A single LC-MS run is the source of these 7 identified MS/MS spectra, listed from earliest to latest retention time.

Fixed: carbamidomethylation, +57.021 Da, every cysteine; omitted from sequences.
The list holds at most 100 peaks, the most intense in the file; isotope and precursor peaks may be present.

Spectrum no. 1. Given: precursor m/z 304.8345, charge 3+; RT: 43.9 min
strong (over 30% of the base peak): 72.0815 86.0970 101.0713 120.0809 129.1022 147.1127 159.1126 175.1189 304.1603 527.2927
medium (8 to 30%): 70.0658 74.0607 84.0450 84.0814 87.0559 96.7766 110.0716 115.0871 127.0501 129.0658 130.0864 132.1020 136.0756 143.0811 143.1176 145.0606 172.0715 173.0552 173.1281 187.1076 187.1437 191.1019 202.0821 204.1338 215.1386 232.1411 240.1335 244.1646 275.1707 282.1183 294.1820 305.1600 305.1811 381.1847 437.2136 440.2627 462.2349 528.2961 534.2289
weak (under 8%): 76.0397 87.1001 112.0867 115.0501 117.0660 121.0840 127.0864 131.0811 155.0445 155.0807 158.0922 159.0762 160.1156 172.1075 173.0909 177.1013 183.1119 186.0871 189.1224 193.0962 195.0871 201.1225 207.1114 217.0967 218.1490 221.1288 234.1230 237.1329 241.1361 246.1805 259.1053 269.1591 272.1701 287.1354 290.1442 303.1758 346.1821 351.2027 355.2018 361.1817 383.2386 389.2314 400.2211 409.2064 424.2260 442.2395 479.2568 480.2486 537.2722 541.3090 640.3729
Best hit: AGGSLSGHVK (confident)
Residues whose order the peaks leave open: A1-G2
Interpreted peaks:
  72.08 Imm-V
  74.06 y1^2
  84.08 Imm-K-NH3
  86.10 Imm-L/I
  87.10 Imm-L/I 13C
  101.07 a2
  110.07 Imm-H
  129.07 b2
  129.10 y1-H2O
  130.09 y1-NH3
  147.11 y1
  158.09 a3
  186.09 b3
  202.08 internal-GGS
  246.18 y2
  282.12 internal-SGH
  355.20 y7-H2O^2
  381.18 internal-SGHV
  383.24 y3
  440.26 y4
  527.29 y5
  528.30 y5 13C
  640.37 y6

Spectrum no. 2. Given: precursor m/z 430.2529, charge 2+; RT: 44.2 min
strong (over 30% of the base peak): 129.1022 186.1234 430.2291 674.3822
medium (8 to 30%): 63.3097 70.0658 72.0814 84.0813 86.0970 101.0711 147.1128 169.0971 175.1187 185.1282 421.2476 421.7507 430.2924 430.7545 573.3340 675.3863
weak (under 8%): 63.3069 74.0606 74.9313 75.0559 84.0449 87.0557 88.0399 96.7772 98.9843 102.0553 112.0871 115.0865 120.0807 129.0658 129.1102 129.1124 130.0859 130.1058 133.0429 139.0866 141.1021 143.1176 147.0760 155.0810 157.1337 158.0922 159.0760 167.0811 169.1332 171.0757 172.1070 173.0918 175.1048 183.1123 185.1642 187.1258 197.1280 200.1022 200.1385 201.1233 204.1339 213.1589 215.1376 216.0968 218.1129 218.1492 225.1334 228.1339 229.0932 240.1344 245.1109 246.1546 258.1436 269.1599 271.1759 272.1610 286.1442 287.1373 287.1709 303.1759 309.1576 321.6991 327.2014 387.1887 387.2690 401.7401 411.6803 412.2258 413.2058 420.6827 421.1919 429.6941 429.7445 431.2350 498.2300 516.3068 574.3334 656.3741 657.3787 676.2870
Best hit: GKTGEVLR (confident)
Residues whose order the peaks leave open: G4-E5, V6-L7
Interpreted peaks:
  72.08 Imm-V
  74.06 Imm-T
  84.04 Imm-E-H2O
  84.08 Imm-K-NH3
  86.10 Imm-L/I
  102.06 Imm-E
  112.09 Imm-R-NH3
  129.11 Imm-R
  158.09 y1-NH3
  169.10 b2-NH3
  175.12 y1
  186.12 b2
  187.13 b2 13C
  269.16 b3-H2O
  271.18 y2-NH3
  287.17 b3
  387.19 internal-TGEV
  387.27 y3
  401.74 y7^2
  421.25 prec-H2O^2
  421.75 prec-H2O^2 13C
  573.33 y5
  574.33 y5 13C
  656.37 y6-H2O
  657.38 y6-H2O 13C
  674.38 y6
  675.39 y6 13C

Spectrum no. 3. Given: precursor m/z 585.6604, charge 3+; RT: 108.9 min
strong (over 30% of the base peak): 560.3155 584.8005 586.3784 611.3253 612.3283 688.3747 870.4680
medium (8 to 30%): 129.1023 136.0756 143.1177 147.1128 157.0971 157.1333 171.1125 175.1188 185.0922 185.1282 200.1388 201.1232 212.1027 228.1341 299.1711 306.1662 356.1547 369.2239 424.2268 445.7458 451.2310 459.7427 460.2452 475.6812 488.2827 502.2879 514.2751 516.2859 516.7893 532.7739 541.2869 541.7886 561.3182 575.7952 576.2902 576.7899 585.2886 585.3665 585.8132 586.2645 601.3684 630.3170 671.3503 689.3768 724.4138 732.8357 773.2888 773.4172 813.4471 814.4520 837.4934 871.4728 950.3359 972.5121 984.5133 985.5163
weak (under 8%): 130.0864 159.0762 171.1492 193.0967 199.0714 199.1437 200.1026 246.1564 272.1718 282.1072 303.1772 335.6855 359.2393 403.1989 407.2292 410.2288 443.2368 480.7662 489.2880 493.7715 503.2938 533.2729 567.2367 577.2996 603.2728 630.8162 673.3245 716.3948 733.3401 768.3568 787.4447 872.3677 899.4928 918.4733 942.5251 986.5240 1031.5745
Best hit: HKQEPNLALLPAGNPR (confident)
Residues whose order the peaks leave open: H1-L7, G13-N14
Interpreted peaks:
  175.12 y1
  272.17 y2
  299.17 internal-NLA
  306.17 y6^2
  424.23 b7^2
  443.24 y4
  451.23 b8-NH3^2
  459.74 b8^2
  460.25 b8^2 13C
  514.28 y5
  516.29 b9^2
  516.79 b9^2 13C
  611.33 y6
  612.33 y6 13C
  724.41 y7
  837.49 y8
  918.47 b8
Likely also present: FPSASDM[Oxidation]ESVQGSIQR/3 at m/z 585.60, with y2 303.18, b4 403.20, y4 503.29, y5 560.32, y6 688.37, y7 787.44

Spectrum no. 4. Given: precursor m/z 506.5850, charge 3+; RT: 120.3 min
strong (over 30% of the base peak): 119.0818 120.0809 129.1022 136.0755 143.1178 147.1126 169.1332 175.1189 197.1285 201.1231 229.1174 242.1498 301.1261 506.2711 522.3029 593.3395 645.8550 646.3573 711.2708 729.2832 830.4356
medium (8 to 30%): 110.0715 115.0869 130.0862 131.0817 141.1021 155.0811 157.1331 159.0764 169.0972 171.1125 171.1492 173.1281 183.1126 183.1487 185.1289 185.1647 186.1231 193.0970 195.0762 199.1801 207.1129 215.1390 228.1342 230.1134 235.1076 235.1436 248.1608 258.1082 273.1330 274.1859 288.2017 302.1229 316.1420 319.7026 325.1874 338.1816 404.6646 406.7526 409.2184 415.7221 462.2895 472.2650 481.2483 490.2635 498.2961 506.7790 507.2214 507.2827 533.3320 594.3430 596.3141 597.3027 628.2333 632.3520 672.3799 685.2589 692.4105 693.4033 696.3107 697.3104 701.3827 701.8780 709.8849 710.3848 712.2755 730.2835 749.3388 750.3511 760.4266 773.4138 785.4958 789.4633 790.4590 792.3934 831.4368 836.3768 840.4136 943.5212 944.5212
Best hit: HYPDDTPVAIAYR (confident)
Residues whose order the peaks leave open: H1-Y2, P3-D5
Interpreted peaks:
  110.07 Imm-H
  136.08 Imm-Y
  175.12 y1
  273.13 a2
  301.13 b2
  338.18 y2
  404.66 b7-H2O^2
  409.22 y3
  522.30 y4
  593.34 y5
  594.34 y5 13C
  628.23 b5
  692.41 y6
  711.27 b6-H2O
  712.28 b6-H2O 13C
  729.28 b6
  730.28 b6 13C
  789.46 y7

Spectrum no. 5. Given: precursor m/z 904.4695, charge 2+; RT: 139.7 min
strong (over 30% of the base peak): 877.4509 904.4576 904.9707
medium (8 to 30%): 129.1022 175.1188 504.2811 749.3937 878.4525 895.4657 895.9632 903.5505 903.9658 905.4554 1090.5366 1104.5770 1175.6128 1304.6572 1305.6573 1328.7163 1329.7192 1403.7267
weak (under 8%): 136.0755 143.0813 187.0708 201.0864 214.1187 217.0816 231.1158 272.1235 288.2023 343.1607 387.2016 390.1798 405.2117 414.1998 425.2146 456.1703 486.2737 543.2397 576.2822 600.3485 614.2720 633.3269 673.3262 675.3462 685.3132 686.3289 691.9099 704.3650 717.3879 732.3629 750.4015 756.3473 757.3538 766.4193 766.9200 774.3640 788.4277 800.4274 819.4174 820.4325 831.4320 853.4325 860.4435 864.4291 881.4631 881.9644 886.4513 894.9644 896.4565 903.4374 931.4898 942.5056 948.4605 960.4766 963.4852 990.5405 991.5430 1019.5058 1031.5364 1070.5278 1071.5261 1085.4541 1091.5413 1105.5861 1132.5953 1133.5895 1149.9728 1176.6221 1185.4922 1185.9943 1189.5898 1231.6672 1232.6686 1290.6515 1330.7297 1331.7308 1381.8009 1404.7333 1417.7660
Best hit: EFKVEANIGAPQVSYR (confident)
Residues whose order the peaks leave open: E1-F2, P11-V13, S14-Y15
Interpreted peaks:
  136.08 Imm-Y
  175.12 y1
  387.20 b3-H2O
  405.21 b3
  414.20 internal-VEAN
  425.21 y3
  486.27 b4-H2O
  504.28 b4
  633.33 b5
  704.37 b6
  732.36 y6-NH3
  749.39 y6
  750.40 y6 13C
  766.42 y14^2
  766.92 y14^2 13C
  820.43 y7
  831.43 y15-NH3^2
  877.45 y8
  878.45 y8 13C
  895.47 prec-H2O^2
  895.96 prec-H2O^2 13C
  931.49 b8
  990.54 y9
  991.54 y9 13C
  1104.58 y10
  1105.59 y10 13C
  1175.61 y11
  1176.62 y11 13C
  1304.66 y12
  1305.66 y12 13C
  1403.73 y13
  1404.73 y13 13C

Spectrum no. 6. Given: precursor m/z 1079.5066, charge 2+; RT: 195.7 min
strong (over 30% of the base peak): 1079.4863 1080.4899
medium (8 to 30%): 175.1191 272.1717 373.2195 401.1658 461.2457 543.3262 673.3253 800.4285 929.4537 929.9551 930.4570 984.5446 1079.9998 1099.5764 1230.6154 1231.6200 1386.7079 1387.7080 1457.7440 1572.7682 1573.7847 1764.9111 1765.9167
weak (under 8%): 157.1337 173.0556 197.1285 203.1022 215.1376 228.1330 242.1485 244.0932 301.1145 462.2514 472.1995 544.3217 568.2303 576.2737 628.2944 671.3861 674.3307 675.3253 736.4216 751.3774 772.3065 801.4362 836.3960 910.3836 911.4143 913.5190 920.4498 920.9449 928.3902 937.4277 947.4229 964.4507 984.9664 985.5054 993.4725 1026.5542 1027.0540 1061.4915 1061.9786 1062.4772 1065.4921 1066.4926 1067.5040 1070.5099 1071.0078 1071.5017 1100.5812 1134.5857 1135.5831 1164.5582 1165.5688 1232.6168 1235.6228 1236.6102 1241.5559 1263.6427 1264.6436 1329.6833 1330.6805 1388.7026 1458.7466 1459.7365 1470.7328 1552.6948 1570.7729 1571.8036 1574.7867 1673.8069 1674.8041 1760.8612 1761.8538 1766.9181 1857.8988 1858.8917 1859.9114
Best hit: GDQPSTDAGVMDALEQGLTPR (confident)
Residues whose order the peaks leave open: G1-D2, G17-L18
Interpreted peaks:
  173.06 b2
  175.12 y1
  197.13 internal-LT-H2O
  215.14 internal-LT
  228.13 internal-AGV
  244.09 internal-DQ
  272.17 y2
  301.11 b3
  373.22 y3
  401.17 internal-PSTD
  543.33 y5
  568.23 b6-H2O
  671.39 y6
  772.31 b8
  800.43 y7
  801.44 y7 13C
  910.38 b10-H2O
  913.52 y8
  920.45 y18-H2O^2
  920.94 y18-H2O^2 13C
  928.39 b10
  929.45 y18^2
  929.96 y18^2 13C
  930.46 y18^2 13C2
  984.54 y9
  984.97 y19-NH3^2
  993.47 y19^2
  1070.51 prec-H2O^2
  1071.01 prec-H2O^2 13C
  1071.50 prec-H2O^2 13C2
  1099.58 y10
  1100.58 y10 13C
  1230.62 y11
  1231.62 y11 13C
  1232.62 y11 13C2
  1329.68 y12
  1330.68 y12 13C
  1386.71 y13
  1387.71 y13 13C
  1388.70 y13 13C2
  1457.74 y14
  1458.75 y14 13C
  1572.77 y15
  1573.78 y15 13C
  1574.79 y15 13C2
  1673.81 y16
  1674.80 y16 13C
  1760.86 y17
  1761.85 y17 13C
  1857.90 y18
  1858.89 y18 13C

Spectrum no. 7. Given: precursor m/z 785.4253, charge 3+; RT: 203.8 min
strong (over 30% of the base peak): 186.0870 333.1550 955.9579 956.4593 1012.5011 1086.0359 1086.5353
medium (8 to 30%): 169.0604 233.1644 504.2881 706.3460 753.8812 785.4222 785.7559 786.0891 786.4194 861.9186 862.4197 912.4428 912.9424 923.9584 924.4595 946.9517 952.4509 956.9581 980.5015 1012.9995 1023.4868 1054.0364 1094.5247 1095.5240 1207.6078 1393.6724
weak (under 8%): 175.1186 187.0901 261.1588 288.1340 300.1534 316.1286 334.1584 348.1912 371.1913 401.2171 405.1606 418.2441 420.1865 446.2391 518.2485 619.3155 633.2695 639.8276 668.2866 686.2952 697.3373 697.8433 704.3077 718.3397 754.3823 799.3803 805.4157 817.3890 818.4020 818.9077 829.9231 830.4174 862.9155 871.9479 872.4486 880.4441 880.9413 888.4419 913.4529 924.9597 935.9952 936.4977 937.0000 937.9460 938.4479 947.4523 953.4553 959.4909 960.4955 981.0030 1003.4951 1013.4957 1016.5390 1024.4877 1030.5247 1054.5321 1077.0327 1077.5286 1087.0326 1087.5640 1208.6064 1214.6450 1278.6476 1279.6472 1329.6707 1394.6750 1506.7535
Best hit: ALDAIKAEAAEAIAGLKEDDAIR (probable)
Residues whose order the peaks leave open: A1-D3, A7-I13, G15-K17, E18-I22
Interpreted peaks:
  175.12 y1
  300.15 b3
  371.19 b4
  718.34 y6
  785.42 prec^3
  785.76 prec^3 13C
  786.09 prec^3 13C2
  786.42 prec^3 13C3
  871.95 y17^2
  872.45 y17^2 13C
  936.00 y18^2
  936.50 y18^2 13C
  937.00 y18^2 13C2
  1016.54 y9
  1087.56 y10

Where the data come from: The sample: organism: Synechococcus; treatment: cyanophage infection. The proteins were cleaved with trypsin. Data were collected with HCD fragmentation on Q Exactive.